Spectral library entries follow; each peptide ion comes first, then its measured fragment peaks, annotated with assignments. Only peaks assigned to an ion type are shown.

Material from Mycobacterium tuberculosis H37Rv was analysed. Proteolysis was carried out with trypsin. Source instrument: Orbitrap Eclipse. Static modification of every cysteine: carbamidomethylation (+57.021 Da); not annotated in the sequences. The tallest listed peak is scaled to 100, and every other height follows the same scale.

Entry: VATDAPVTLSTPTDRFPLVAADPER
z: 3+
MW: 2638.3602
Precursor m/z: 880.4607
# m/e;Rel. Int.;ion
120.080;9;imm. F
143.118;9;a2
171.112;9;b2
175.118;11;y1
272.159;5;b3
286.139;4;int(STP)
288.119;7;int(ATD)
359.157;10;int(ATDA)
387.191;7;b4
401.214;44;y3
440.214;7;b5-H2O
458.225;6;b5
635.848;5;y11²⁺
792.417;10;y14²⁺
842.932;9;y15²⁺
886.451;24;y16²⁺
942.995;11;y17²⁺
967.514;6;y9
993.516;26;y18²⁺
1043.053;8;y19²⁺
1043.556;11;y19²⁺ iso1
1091.578;100;y20²⁺
1127.097;15;y21²⁺
1184.609;13;y22²⁺
1235.131;9;y23²⁺
1235.638;21;y23²⁺ iso1
1270.658;6;y24²⁺
Chance of being right: 99%

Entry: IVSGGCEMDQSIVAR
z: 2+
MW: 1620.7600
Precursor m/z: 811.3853
# m/e;Rel. Int.;ion
175.119;90;y1
185.165;66;a2
213.160;34;b2
345.225;54;y3
545.344;41;y5
788.425;59;y7
919.463;72;y8
1048.506;86;y9
1265.544;46;y11
1322.581;51;y12
1409.609;100;y13
Chance of being right: 99%

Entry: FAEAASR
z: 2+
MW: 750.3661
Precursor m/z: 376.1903
# m/e;Rel. Int.;ion
112.087;3;imm. R-NH3
120.081;100;imm. F
158.092;14;y1-NH3
173.092;5;int(AE-CO)
175.119;40;y1
183.076;3;int(AE-H2O)
191.118;19;a2
201.087;5;int(AE)
219.113;6;b2
245.125;18;y2-NH3
262.151;10;y2
272.127;4;int(AEA)
316.161;5;y3-NH3
333.190;7;y3
404.226;16;y4
515.260;5;y5-H2O
533.269;23;y5
586.294;2;y6-H2O
604.306;17;y6
Chance of being right: 99%